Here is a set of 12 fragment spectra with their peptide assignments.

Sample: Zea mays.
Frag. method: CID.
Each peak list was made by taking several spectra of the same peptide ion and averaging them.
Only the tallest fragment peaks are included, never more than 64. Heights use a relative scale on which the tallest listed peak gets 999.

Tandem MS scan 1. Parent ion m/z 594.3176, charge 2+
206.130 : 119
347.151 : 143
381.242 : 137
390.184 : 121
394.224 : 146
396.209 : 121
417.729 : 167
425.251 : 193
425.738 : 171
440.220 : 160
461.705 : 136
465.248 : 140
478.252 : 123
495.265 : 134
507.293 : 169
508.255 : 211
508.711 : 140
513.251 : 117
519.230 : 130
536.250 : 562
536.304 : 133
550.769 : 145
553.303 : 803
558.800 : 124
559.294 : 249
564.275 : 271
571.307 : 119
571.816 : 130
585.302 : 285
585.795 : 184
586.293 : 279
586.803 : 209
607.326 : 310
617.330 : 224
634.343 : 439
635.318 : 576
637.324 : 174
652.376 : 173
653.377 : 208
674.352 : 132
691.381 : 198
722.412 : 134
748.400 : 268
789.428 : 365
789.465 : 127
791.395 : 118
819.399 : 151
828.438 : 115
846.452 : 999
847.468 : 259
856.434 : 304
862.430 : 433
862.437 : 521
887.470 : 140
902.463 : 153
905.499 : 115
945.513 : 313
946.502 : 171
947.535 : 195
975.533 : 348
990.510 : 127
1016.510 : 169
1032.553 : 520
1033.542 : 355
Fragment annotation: 440.220 (y4), 553.303 (y5), 652.376 (y6), 789.428 (y7), 846.452 (y8), 945.513 (y9), 558.800 (y11 2+), 536.250 (b6), 635.318 (b7), 748.400 (b8), 862.437 (b9), 975.533 (b10), 1032.553 (b11), 519.230 (b6-NH3), 508.255 (a6), 607.326 (a7), 947.535 (a10), 585.302 (parent-H2O 2+), 585.795 (parent-NH3 2+), 847.468 (y8 M+1), 946.502 (y9 M+1), 1033.542 (b11 M+1)
Interpretation: AGNVGHVLNLGH (prob. 99%)
Chemical formula: C51H82N18O15

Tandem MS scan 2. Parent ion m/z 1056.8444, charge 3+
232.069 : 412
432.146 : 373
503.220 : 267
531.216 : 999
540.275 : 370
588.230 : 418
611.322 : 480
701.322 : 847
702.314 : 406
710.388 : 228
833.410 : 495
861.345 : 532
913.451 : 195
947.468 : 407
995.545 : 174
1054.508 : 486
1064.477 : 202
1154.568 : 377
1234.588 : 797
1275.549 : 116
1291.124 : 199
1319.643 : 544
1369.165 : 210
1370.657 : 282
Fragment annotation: 540.275 (y4), 611.322 (y5), 710.388 (y6), 995.545 (y9), 833.410 (y15 2+), 947.468 (y17 2+), 1054.508 (y19 2+), 1154.568 (y21 2+), 1234.588 (y22 2+), 1291.124 (y23 2+), 1319.643 (y24 2+), 1369.165 (y25 2+), 232.069 (b2), 432.146 (b4), 531.216 (b5), 588.230 (b6), 701.322 (b7), 861.345 (b8), 1275.549 (b12), 503.220 (a5), 702.314 (b7 M+1)
Interpretation: AC[+57.0215]AEVGIC[+57.0215]SIDVDLPEDISETALVAEVHR (prob. 90%)
Chemical formula: C133H218N36O49S2

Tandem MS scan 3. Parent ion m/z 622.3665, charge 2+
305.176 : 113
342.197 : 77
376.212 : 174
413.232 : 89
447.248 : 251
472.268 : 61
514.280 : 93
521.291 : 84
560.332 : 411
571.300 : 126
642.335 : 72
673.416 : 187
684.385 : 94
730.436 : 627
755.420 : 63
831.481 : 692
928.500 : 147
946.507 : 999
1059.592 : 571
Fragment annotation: 305.176 (y3), 376.212 (y4), 447.248 (y5), 560.332 (y6), 673.416 (y7), 730.436 (y8), 831.481 (y9), 946.507 (y10), 1059.592 (y11), 413.232 (b4), 514.280 (b5), 571.300 (b6), 684.385 (b7), 928.500 (y10-H2O), 521.291 (y11-H2O 2+), 342.197 (int. LLD)
Interpretation: ALLDTGIIAATGK (prob. 99%)
Chemical formula: C55H98N14O18

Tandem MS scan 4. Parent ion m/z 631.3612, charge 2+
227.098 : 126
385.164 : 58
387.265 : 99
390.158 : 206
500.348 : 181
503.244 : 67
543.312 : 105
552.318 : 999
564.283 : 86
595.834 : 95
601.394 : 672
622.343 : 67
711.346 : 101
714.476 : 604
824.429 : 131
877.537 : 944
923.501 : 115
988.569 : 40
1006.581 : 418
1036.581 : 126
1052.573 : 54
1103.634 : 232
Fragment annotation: 387.265 (y3), 500.348 (y4), 601.394 (y5), 714.476 (y6), 877.537 (y7), 1006.581 (y8), 1103.634 (y9), 552.318 (y9 2+), 595.834 (y10 2+), 385.164 (b4), 988.569 (y8-H2O), 543.312 (y9-H2O 2+), 622.343 (parent-H2O 2+), 227.098 (int. PE), 390.158 (int. PEY), 503.244 (int. PEYL)
Interpretation: ASPEYLTLLVR (prob. 99%)
Chemical formula: C58H96N14O17

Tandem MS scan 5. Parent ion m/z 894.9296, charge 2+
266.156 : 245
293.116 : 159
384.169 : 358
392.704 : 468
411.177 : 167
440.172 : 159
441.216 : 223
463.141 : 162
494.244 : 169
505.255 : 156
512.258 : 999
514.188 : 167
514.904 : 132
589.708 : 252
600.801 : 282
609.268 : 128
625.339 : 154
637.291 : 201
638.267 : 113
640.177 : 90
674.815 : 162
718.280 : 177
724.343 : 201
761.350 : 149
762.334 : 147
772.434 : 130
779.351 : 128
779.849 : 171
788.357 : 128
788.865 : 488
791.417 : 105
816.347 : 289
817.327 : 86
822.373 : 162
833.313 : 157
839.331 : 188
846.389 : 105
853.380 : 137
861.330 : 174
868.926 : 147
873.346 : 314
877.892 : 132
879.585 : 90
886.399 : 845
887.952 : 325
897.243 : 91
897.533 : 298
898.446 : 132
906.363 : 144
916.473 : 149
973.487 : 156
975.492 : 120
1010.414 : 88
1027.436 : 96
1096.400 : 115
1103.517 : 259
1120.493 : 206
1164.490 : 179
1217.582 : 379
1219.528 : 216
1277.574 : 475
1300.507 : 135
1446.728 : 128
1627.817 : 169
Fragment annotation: 512.258 (y4), 625.339 (y5), 916.473 (y8), 973.487 (y9), 816.347 (b7), 1027.436 (b10), 1164.490 (b11), 1277.574 (b12), 266.156 (y2-H2O), 494.244 (y4-H2O), 779.351 (y14-NH3 2+), 1010.414 (b10-NH3), 788.357 (a7), 886.399 (parent-NH3 2+), 779.849 (y14-NH3 2+ M+1)
Interpretation: DVQVMNEGPGHIPMHK (prob. 90%)
Chemical formula: C76H121N23O23S2

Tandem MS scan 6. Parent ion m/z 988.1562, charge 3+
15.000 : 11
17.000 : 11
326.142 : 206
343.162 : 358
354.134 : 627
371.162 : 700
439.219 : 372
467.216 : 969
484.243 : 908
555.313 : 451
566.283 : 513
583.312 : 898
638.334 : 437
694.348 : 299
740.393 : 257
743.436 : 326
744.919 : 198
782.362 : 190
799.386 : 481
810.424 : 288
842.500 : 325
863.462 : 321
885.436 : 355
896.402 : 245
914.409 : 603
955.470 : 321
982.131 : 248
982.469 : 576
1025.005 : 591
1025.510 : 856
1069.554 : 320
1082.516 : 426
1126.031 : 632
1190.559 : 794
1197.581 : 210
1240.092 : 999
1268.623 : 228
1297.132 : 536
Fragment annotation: 740.393 (y6), 955.470 (y9), 1197.581 (y11), 1268.623 (y12), 1025.005 (y20 2+), 1082.516 (y21 2+), 1126.031 (y22 2+), 1190.559 (y23 2+), 1240.092 (y24 2+), 371.162 (b5), 484.243 (b6), 583.312 (b7), 799.386 (b9), 914.409 (b10), 354.134 (b5-NH3), 467.216 (b6-NH3), 566.283 (b7-NH3), 694.348 (b8-H2O), 782.362 (b9-NH3), 896.402 (b10-H2O), 343.162 (a5), 555.313 (a7), 982.131 (parent-H2O 3+), 982.469 (parent-NH3 3+), 1025.510 (y20 2+ M+1)
Interpretation: AGNGAIVESDPLNWGAAAAELAGSHLDEVK (prob. 90%)
Chemical formula: C128H200N36O45

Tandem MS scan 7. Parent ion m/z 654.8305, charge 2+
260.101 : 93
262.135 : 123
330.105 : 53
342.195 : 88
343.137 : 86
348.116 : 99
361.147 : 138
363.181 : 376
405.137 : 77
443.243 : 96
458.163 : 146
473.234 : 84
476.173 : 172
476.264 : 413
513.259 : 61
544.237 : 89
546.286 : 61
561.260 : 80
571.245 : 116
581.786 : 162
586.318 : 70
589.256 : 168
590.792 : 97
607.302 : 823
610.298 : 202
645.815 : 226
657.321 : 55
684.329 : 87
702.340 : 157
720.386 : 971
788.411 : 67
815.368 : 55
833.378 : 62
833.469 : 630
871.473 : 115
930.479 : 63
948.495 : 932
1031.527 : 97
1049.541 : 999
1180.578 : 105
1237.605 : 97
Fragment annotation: 262.135 (y2), 363.181 (y3), 476.264 (y4), 607.302 (y5), 720.386 (y6), 833.469 (y7), 948.495 (y8), 1049.541 (y9), 1180.578 (y10), 590.792 (y10 2+), 1237.605 (y11), 260.101 (b3), 361.147 (b4), 476.173 (b5), 589.256 (b6), 702.340 (b7), 833.378 (b8), 930.479 (y8-H2O), 1031.527 (y9-H2O), 581.786 (y10-H2O 2+), 610.298 (y11-H2O 2+), 343.137 (b4-H2O), 458.163 (b5-H2O), 571.245 (b6-H2O), 684.329 (b7-H2O), 815.368 (b8-H2O), 561.260 (a6), 645.815 (parent-H2O 2+), 330.105 (int. MTD-H2O), 342.195 (int. DLL), 348.116 (int. MTD), 405.137 (int. GMTD), 443.243 (int. TDLL), 473.234 (int. DLLM)
Interpretation: AGMTDLLMLTDK (prob. 99%)
Chemical formula: C55H97N13O19S2

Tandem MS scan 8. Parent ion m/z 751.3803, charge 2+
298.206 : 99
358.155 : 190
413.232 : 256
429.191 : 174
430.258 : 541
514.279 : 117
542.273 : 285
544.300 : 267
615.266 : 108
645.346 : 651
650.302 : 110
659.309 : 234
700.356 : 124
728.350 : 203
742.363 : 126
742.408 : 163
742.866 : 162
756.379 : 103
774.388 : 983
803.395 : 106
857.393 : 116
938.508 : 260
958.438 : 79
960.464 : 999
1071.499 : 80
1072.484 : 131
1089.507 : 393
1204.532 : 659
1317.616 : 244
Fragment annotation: 430.258 (y4), 544.300 (y5), 645.346 (y6), 774.388 (y7), 960.464 (y8), 1089.507 (y9), 1204.532 (y10), 1317.616 (y11), 659.309 (y11 2+), 298.206 (b3), 413.232 (b4), 542.273 (b5), 728.350 (b6), 857.393 (b7), 958.438 (b8), 1072.484 (b9), 756.379 (y7-H2O), 1071.499 (y9-H2O), 650.302 (y11-H2O 2+), 514.279 (a5), 700.356 (a6), 742.363 (parent-H2O 2+), 358.155 (int. LDE), 742.866 (parent-H2O 2+ M+1)
Interpretation: ALLDEWETNPSVK (prob. 99%)
Chemical formula: C67H104N16O23

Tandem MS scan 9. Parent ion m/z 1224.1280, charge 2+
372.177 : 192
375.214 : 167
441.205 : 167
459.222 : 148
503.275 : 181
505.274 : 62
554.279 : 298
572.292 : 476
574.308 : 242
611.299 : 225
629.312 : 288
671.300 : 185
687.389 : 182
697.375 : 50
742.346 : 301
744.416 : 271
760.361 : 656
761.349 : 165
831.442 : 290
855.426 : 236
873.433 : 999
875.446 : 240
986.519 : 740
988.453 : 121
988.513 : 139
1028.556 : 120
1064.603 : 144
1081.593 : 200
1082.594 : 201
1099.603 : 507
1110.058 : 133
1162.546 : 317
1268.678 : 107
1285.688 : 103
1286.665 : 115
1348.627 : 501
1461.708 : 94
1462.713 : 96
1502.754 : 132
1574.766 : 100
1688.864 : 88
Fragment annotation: 375.214 (y3), 503.275 (y4), 574.308 (y5), 687.389 (y6), 744.416 (y7), 831.442 (y8), 1162.546 (y11), 1348.627 (y12), 1461.708 (y13), 1574.766 (y14), 372.177 (b5), 459.222 (b6), 572.292 (b7), 629.312 (b8), 760.361 (b9), 873.433 (b10), 986.519 (b11), 1099.603 (b12), 1285.688 (b13), 441.205 (b6-H2O), 554.279 (b7-H2O), 611.299 (b8-H2O), 742.346 (b9-H2O), 855.426 (b10-H2O), 1081.593 (b12-H2O), 1082.594 (b12-H2O M+1), 1462.713 (y13 M+1)
Interpretation: ASAAASLGMILLWDTDSGLAQLDK (prob. 99%)
Chemical formula: C107H175N27O36S

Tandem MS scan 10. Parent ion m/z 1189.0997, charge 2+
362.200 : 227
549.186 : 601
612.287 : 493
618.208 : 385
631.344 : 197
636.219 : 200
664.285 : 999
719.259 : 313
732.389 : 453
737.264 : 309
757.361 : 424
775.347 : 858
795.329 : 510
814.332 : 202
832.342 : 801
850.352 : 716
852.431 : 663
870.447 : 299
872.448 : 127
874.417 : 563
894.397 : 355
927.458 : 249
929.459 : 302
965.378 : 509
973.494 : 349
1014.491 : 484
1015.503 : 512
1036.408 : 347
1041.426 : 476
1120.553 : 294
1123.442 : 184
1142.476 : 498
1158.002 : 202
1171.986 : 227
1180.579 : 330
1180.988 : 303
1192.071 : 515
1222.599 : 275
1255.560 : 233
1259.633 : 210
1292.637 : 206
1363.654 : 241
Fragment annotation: 362.200 (y4), 612.287 (y6), 775.347 (y7), 874.417 (y8), 973.494 (y9), 1120.553 (y10), 1292.637 (y12), 1363.654 (y13), 757.361 (b8), 870.447 (b9), 927.458 (b10), 1014.491 (b11), 852.431 (b9-H2O), 1180.579 (parent-NH3 2+), 1015.503 (b11 M+1)
Interpretation: AIVAAEDSLGSAATFVVYSYGSAK (prob. 90%)
Chemical formula: C107H165N25O36

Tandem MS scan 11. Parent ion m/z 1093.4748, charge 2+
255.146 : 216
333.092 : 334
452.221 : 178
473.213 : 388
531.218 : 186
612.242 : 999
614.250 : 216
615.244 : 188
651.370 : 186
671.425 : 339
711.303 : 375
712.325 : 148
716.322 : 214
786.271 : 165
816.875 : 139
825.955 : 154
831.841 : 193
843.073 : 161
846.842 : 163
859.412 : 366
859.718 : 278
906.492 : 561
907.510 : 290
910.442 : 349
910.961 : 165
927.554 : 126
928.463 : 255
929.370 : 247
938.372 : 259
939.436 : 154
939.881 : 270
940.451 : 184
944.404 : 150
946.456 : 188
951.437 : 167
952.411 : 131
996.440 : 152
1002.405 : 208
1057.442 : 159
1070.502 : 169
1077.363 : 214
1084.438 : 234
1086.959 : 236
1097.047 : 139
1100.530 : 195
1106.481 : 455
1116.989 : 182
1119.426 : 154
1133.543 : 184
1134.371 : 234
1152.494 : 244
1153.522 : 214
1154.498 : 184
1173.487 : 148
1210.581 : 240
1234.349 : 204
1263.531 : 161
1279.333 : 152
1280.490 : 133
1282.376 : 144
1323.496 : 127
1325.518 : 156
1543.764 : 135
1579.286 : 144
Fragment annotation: 452.221 (y3), 612.242 (y4), 711.303 (y5), 1152.494 (y9), 473.213 (b4), 929.370 (b8-H2O), 1084.438 (parent-H2O 2+)
Interpretation: ALQC[+57.0215]LNSC[+57.0215]SPTDQVC[+57.0215]NYR (prob. 90%)
Chemical formula: C87H140N28O32S3

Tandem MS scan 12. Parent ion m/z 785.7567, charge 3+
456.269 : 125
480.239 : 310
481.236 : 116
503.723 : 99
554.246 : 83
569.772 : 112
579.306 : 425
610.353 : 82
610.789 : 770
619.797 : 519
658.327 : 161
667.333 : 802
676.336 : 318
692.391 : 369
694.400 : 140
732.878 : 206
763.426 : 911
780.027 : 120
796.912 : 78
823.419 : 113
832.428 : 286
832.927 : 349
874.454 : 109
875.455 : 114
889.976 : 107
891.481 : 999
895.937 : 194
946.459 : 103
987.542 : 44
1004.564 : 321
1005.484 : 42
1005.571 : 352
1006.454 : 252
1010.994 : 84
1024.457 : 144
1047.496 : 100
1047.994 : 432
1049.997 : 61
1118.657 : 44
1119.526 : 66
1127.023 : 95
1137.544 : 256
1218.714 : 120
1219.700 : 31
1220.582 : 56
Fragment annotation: 480.239 (y4), 579.306 (y5), 692.391 (y6), 763.426 (y7), 891.481 (y8), 1004.564 (y9), 1024.457 (b10), 1137.544 (b11), 619.797 (b12 2+), 676.336 (b13 2+), 732.878 (b14 2+), 796.912 (b15 2+), 832.428 (b16 2+), 874.454 (y8-NH3), 987.542 (y9-NH3), 1006.454 (b10-H2O), 503.723 (b10-H2O 2+), 1119.526 (b11-H2O), 1220.582 (b12-H2O), 610.789 (b12-H2O 2+), 667.333 (b13-H2O 2+), 823.419 (b16-H2O 2+), 481.236 (y4 M+1), 832.927 (b16 2+ M+1), 875.455 (y8-NH3 M+1), 1005.571 (y9 M+1)
Interpretation: DGNDLHATVTITLLQALVGFEK (prob. 90%)
Chemical formula: C105H171N27O34